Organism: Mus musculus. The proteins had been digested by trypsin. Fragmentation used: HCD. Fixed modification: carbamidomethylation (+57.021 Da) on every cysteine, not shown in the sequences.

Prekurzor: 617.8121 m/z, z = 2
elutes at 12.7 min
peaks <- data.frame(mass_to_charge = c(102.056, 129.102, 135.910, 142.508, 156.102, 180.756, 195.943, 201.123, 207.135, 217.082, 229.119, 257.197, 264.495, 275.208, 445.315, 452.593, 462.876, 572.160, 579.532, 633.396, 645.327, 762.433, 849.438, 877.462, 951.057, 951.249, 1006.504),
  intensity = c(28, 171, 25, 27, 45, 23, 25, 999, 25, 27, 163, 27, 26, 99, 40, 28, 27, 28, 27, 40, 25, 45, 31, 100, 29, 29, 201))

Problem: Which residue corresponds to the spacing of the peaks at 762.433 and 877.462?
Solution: Measured gap 115.029 versus residue mass 115.027: a match to aspartate (D).

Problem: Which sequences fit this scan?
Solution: DIEDESTGLKK (prob. 99%)

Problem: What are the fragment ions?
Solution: 102.06 [Imm-E] | 129.10 [y1-H2O+] | 201.12 [a2+] | 217.08 [int(ES)] | 229.12 [b2+] | 257.20 [y2-H2O+] | 275.21 [y2+] | 445.32 [y4+] | 633.40 [y6+] | 762.43 [y7+] | 877.46 [y8+] | 1006.50 [y9+]

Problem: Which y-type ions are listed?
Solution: y2, y4, y6, y7, y8 and y9.

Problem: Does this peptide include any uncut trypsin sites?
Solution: Yes, 1: after K10.